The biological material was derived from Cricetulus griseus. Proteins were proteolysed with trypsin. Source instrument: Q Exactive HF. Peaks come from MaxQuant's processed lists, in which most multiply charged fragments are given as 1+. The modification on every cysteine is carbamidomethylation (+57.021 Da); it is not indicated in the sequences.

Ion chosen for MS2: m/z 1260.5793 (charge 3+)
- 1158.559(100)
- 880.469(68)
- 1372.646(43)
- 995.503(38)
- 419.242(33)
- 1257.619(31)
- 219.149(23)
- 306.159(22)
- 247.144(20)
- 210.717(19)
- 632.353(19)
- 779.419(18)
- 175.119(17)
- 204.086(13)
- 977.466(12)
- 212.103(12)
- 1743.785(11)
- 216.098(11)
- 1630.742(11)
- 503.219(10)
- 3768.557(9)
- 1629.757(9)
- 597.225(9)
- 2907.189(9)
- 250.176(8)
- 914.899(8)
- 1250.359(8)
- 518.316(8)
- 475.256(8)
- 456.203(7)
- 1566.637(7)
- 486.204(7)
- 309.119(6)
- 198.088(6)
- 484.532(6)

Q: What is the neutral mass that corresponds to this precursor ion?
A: Taking the proton mass 1.00728 off the m/z and then multiplying by 3 gives 3778.716 Da.

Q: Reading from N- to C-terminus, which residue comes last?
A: Arginine, symbol R.

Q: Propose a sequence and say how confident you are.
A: VFLDPNQYQQDMTNTIQNGAEDVYDTFNVIMR
Certainty: 0.99

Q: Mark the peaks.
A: 175.119 is y1, 198.088 is internal-TN-H2O, 212.103 is internal-PN, 216.098 is internal-TN, 219.149 is a2, 247.144 is b2, 306.159 is y2, 419.242 is y3, 475.256 is b4, 518.316 is y4, 632.353 is y5, 779.419 is y6, 880.469 is y7, 977.466 is b8, 995.503 is y8, 1158.559 is y9, 1257.619 is y10, 1372.646 is y11, 1629.757 is y14, 1743.785 is y15

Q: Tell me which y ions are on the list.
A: y1, y2, y3, y4, y5, y6, y7, y8, y9, y10, y11, y14 and y15.

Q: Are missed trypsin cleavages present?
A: There are none.

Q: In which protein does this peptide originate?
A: RNA helicase aquarius (Aqr, A0A8C2MRH8), residues 627 to 658 (not unique: other genes encoding it, 1).